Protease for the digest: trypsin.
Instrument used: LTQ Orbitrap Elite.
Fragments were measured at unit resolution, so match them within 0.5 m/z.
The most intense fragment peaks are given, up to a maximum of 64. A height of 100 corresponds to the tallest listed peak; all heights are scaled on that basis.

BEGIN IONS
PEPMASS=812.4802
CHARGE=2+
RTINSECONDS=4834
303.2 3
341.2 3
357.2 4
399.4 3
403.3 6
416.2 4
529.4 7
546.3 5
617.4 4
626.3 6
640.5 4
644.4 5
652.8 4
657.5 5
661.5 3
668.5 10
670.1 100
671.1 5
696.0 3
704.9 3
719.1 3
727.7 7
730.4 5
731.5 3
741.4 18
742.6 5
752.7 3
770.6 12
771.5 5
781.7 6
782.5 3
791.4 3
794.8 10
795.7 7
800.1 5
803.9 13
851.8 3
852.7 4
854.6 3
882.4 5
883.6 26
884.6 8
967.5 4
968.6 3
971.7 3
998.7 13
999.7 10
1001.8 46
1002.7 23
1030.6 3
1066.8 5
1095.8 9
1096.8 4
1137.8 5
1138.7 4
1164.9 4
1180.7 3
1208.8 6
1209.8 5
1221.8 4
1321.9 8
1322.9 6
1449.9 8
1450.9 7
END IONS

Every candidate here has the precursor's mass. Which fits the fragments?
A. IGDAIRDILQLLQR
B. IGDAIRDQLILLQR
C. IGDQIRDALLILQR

Result: A, IGDAIRDILQLLQR.

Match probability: 99%
Peak labels: 670.1 = y11^2+, 883.6 = y7, 741.4 = b7, 998.7 = y8, 770.6 = y6, 999.7 = y8 isotope, 1095.8 = b10, 1321.9 = b12, 884.6 = y7 isotope, 1449.9 = b13, 529.4 = y4, 1450.9 = b13 isotope, 1322.9 = b12 isotope, 1208.8 = b11, 1137.8 = y9-17, 657.5 = y5, 771.5 = y6 isotope, 1209.8 = b11 isotope, 742.6 = b7 isotope, 1096.8 = b10 isotope, 967.5 = b9, 640.5 = y5-17, 1138.7 = y9-17 isotope, 357.2 = b4, 416.2 = y3, 303.2 = y2, 854.6 = b8, 399.4 = y3-17